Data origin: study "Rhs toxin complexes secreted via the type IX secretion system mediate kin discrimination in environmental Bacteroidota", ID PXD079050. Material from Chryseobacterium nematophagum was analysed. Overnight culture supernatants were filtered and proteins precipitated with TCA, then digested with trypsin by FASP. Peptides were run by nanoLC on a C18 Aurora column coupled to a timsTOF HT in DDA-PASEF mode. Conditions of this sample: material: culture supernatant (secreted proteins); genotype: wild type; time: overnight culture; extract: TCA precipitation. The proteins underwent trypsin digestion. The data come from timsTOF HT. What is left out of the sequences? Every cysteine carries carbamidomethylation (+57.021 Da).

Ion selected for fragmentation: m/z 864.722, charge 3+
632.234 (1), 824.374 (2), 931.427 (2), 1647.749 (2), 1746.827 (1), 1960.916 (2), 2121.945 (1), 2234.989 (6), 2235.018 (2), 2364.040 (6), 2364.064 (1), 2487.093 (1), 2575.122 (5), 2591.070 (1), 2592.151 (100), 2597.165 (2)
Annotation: 1647.749 -> y13; 824.374 -> y13++; 1746.827 -> y14 +V; 931.427 -> y15++ +D; 1960.916 -> y16 +V; 2234.989 -> y18 +NC; 2364.040 -> y19 +E; 632.234 -> b5; 2592.151 -> parent
Match: DLENCVDVSEHQEKTFDHFSR (high, 90%)
Formula: C109H162N32O40S
Share of listed intensity explained: 90%
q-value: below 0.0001
From protein: Thiol-activated cytolysin (D1632_04110, A0A3M7LGC3)
Protein positions: 63-83
Species: Chryseobacterium nematophagum